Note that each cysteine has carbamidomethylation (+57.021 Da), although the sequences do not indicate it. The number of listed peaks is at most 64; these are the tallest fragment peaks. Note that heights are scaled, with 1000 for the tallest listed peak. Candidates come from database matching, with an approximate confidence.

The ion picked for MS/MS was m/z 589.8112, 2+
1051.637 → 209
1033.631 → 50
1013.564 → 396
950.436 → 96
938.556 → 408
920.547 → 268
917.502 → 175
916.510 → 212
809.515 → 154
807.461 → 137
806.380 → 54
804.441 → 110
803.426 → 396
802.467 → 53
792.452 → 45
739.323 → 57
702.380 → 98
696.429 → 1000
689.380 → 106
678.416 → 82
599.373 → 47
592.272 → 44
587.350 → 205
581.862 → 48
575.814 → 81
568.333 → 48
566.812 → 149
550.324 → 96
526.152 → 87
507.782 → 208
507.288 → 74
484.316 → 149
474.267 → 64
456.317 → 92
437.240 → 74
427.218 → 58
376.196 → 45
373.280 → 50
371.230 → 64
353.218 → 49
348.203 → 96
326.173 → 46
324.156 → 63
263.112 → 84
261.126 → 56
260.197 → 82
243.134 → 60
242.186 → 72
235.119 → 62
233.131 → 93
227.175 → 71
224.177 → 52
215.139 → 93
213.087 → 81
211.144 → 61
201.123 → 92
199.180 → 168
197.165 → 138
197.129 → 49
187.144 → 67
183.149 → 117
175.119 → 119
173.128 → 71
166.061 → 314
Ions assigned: 175.119 (y1+); 474.267 (y4+); 587.350 (y5+); 702.380 (y6+); 803.426 (y7+); 916.510 (y8+); 1013.564 (y9+); 507.288 (y9++); 166.061 (b1+); 263.112 (b2+); 376.196 (b3+); 592.272 (b5+); 235.119 (a2+); 348.203 (a3+); 427.218 (internal-PLTD)
Hits:
1. [Formyl]-HPLTDIGLER (confidence 85%)
PTMs: formylation on the N-terminus; Formula: C51H83N15O17; Monoisotopic mass: 1177.6091 Da; Precursor error: -1.1 ppm; Bond coverage: 7 of 9; Species: Aquifex aeolicus

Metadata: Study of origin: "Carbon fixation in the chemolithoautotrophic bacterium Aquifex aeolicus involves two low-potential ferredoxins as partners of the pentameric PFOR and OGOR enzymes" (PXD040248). This one is from Aquifex aeolicus. Sample conditions: strain: VF5; material: cells; medium: SME mineral medium with thiosulfate under H2/CO2; time: late exponential phase; extract: total protein extract (5% SDS), S-Trap digestion. Protein cleavage by trypsin. Recorded with HCD fragmentation (instrument: Q Exactive).